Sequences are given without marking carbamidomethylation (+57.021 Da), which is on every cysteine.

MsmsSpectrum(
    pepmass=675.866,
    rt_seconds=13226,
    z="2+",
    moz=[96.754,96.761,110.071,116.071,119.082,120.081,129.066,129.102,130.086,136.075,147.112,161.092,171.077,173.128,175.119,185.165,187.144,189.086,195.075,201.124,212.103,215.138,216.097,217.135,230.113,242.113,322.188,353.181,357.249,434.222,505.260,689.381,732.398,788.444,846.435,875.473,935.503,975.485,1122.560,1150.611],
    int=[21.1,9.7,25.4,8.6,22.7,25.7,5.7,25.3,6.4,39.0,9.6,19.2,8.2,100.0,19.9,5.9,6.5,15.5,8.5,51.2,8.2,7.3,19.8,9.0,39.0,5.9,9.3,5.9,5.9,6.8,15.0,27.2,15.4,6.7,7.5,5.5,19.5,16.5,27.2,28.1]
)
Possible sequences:
* TVTNFVALATGEK (confidence 0.99)
Formula: C60H99N15O20 | Backbone bonds with an ion: 7 of 12 | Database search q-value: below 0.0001 | Protein: Peptidyl-prolyl cis-trans isomerase (TRIADDRAFT_37364, B3RS46) | Position in protein: 58-70 | Neutral mass: 1349.717 Da
Labelled peaks:
  120.081 imm F
  129.102 y(1)-H2O
  130.086 y(1)-NH3
  147.112 y(1)
  173.128 a(2)
  201.124 b(2)
  212.103 int ATG-H2O
  216.097 int TN
  230.113 int ATG
  434.222 y(4)
  505.260 y(5)
  689.381 y(7)
  788.444 y(8)
  935.503 y(9)
  1150.611 y(11)

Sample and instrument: Sample source (organism): Trichoplax sp. H2. The sample: material: whole animals. The peptides result from digestion with trypsin. MS instrument: Q Exactive | fragmentation: HCD.